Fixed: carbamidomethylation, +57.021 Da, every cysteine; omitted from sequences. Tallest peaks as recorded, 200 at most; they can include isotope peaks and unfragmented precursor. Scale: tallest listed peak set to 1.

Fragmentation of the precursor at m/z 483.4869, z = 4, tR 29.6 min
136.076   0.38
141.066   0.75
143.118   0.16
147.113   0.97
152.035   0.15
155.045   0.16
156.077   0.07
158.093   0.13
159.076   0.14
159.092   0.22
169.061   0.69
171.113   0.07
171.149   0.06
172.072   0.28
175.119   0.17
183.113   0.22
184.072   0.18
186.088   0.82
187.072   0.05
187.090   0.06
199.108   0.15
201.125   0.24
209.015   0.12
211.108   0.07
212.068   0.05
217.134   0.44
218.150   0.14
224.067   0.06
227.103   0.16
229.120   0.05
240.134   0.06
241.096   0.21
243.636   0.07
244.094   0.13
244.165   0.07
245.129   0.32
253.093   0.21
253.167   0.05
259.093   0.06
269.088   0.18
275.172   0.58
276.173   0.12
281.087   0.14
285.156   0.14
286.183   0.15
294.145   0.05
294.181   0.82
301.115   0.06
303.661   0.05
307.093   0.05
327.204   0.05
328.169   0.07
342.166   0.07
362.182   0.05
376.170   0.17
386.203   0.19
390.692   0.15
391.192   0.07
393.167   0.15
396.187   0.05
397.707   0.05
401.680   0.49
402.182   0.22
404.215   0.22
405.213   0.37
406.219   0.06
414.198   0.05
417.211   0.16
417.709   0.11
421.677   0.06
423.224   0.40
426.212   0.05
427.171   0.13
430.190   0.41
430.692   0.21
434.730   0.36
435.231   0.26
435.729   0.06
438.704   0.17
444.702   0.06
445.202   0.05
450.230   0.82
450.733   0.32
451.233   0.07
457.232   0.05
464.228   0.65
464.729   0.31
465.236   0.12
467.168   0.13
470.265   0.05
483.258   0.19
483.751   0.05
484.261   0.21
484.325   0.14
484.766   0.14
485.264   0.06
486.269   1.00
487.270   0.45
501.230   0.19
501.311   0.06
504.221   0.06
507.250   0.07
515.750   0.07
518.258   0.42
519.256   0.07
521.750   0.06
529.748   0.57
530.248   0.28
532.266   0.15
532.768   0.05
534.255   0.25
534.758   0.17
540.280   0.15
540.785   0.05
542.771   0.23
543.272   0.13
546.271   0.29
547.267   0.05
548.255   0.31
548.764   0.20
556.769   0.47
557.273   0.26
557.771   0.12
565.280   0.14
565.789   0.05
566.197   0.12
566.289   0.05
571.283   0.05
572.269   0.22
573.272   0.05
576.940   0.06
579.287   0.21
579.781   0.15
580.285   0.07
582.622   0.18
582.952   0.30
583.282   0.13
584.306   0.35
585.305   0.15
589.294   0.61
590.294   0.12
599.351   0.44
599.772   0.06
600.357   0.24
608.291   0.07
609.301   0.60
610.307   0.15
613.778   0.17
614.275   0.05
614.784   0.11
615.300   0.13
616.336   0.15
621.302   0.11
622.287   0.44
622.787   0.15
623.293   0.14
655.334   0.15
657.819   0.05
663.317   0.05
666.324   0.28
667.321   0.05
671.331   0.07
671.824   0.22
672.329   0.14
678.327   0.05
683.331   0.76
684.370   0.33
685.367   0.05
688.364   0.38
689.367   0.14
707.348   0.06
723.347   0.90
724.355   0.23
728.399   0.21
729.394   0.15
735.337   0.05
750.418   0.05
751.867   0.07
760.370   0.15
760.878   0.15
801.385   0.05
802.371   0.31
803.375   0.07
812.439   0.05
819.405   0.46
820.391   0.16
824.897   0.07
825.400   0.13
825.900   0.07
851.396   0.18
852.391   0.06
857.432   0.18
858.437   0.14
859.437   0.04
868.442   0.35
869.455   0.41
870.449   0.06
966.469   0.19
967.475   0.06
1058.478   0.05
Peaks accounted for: 147.113: y(1) +K, 218.150: y(2) +A, 275.172: y(3) +G, 404.215: y(4) +E, 518.258: y(5) +N, 589.294: y(6) +A, 688.364: y(7) +V, 819.405: y(8) +M, 966.469: y(9) +F, 532.266: y(10)++ +P, 507.250: y(13)+++ +YRH, 824.897: y(14)++ +E, 582.622: y(15)+++ +P, 186.088: b(2) +AN, 556.769: b(9)++, 622.287: b(10)++ +M, 671.824: b(11)++ +V, 707.348: b(12)++ +A, 201.125: y(2)-NH3, 386.203: y(4)-H2O, 501.230: y(5)-NH3, 571.283: y(6)-H2O, 572.269: y(6)-NH3, 671.331: y(7)-NH3, 802.371: y(8)-NH3, 751.867: y(13)-NH3++, 169.061: b(2)-NH3, 548.255: b(9)-NH3++, 613.778: b(10)-NH3++, 158.093: a(2), 285.156: int(VAN), 301.115: int(NEG), 376.170: int(PFM), 414.198: int(VANE), 457.232: int(YRH), 546.271: int(PEYR), 683.331: int(PEYRH), 136.076: imm. Y, 187.090: b(2) iso1, 276.173: y(3) iso1, 532.768: y(10)++ iso1, 557.273: b(9)++ iso1, 557.771: b(9)++ iso2, 573.272: y(6)-NH3 iso1, 582.952: y(15)+++ iso1, 583.282: y(15)+++ iso2, 590.294: y(6) iso1, 614.275: b(10)-NH3++ iso1, 622.787: b(10)++ iso1, 623.293: b(10)++ iso2, 672.329: b(11)++ iso1, 689.367: y(7) iso1, 803.375: y(8)-NH3 iso1, 825.400: y(14)++ iso1, 825.900: y(14)++ iso2, 967.475: y(9) iso1
Candidates: {"ANPEYRHPFMVANEGAK": "99%"}
Elemental formula: C85H127N25O25S | Error: +1.5 ppm | Protein: ATP synthase gamma chain (atpG, A0A104Q6D9) | Location: 59-75 | Residues whose order the peaks leave open: A1-N2, Y5-H7

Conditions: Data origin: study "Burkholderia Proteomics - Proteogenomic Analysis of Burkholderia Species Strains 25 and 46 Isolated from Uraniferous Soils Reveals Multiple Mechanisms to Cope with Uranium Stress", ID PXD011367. The material is from Burkholderia sp. H5.7(2011). Sample conditions: strain: SRS-46; genome: SAMN08567954; material: cells; treatment: uranyl nitrate; dose: 1000 µM uranium; time: 1 day; medium: 4 M medium with 0.04% yeast extract. Proteins were proteolysed with trypsin. Tandem mass spectra were obtained on Q Exactive.